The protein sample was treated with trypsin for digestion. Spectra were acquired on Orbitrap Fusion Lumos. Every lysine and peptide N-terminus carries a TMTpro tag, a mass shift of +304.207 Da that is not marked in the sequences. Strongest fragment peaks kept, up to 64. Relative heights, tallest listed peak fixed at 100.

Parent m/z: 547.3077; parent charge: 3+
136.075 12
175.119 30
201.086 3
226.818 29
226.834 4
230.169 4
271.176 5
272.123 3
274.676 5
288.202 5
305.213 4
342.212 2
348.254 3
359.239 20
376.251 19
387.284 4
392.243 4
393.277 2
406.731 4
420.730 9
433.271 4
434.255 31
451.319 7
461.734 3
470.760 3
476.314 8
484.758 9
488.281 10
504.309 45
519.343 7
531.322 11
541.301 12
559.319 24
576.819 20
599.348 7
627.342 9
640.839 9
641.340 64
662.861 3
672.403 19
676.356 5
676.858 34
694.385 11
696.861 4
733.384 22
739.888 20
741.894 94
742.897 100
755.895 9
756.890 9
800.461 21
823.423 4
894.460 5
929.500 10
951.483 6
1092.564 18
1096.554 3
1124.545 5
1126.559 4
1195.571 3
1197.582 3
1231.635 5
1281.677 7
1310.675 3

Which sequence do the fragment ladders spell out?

Precursor (3+) at m/z 547.3077: neutral mass 1638.901 Da.

y series, C-terminal residue first, counted from water plus a proton (19.018):
y1 175.119: +156.101 = R
y2 288.202: +113.083 = L/I
y3 359.239: +71.037 = A
y4 488.281: +129.042 = E
y5 559.319: +71.038 = A
y6 672.403: +113.084 = L/I
y7 800.461: +128.058 = Q
y8 929.500: +129.039 = E
y9 1092.564: +163.064 = Y
The gap from the last y ion to the whole peptide (MH+) is 547.34, which corresponds to a gap that could be R + S, after taking off the terminal +304.21

b series, reading in from the N-terminus, initial value a proton (1.007):
b1 392.243: +391.236 = S with the terminal +304.21
b(n) 1281.677: +889.434 = a gap, not read here
From the final b ion to the full peptide (MH+, water subtracted): 340.22 = a gap, not read here

From b 392.243, y 1092.564 and the neutral mass: 156.11 = R

SRYEQLAEAIR matches; calculated mass 1638.901 Da. Telling L from I takes more than these masses.

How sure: near certain, 99%
Ion assignments:
- 136.075: Imm-Y
- 175.119: y1
- 201.086: internal AE
- 271.176: y2-NH3
- 272.123: internal AEA
- 274.676: b2^2
- 288.202: y2
- 305.213: intact tag
- 342.212: y3-NH3
- 359.239: y3
- 392.243: b1
- 420.730: b4^2
- 484.758: b5^2
- 488.281: y4
- 531.322: b2-NH3
- 541.301: b6^2
- 559.319: y5
- 576.819: b7^2
- 641.340: b8^2
- 672.403: y6
- 676.858: b9^2
- 694.385: b3-NH3
- 800.461: y7
- 823.423: b4-NH3
- 929.500: y8
- 951.483: b5-NH3
- 1092.564: y9
- 1231.635: y10-NH3
- 1281.677: b8